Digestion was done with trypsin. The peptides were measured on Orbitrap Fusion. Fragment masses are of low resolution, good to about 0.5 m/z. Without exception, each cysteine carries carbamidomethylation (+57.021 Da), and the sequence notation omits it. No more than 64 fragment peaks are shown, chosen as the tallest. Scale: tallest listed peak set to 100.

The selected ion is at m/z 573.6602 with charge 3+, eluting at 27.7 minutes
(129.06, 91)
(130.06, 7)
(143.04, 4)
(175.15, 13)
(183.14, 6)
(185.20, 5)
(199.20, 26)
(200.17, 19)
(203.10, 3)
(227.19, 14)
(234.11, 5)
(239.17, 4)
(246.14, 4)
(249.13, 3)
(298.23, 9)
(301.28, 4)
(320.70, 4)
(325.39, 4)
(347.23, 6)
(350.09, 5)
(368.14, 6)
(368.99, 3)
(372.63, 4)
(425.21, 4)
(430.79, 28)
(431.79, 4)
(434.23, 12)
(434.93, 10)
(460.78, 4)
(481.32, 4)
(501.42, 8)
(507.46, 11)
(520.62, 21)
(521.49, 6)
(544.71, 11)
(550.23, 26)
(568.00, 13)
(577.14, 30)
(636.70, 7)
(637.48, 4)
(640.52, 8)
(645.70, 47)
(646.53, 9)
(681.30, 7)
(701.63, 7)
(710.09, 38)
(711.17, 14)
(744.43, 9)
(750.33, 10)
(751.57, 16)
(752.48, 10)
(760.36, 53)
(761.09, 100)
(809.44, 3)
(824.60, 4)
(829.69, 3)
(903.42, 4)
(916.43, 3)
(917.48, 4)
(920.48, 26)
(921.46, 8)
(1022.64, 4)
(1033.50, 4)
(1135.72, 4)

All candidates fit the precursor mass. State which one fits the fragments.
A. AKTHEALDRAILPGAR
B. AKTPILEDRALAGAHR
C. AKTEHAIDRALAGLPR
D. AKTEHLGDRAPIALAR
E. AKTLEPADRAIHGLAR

D, namely AKTEHLGDRAPIALAR. Match counts for b and y ions: 10 for A, 9 for B, 10 for C, 16 for D and 12 for E.

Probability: 99%
Peaks accounted for:
y1 175.15
b2-NH3 183.14
y2 246.14
b3 301.28
y6(2+) 320.70
y12(3+) or b12(3+) 430.79
y8(2+) 434.23
y14(3+) 507.46
y10(2+) 520.62
y15(3+) or b5-NH3 550.23
y11(2+) 577.14
y6 640.52
y12(2+) or b12(2+) 645.70
y13(2+) 710.09
y14-H2O(2+) 751.57
y14(2+) 760.36
y15(2+) 824.60
y10-NH3 1022.64
y11-NH3 1135.72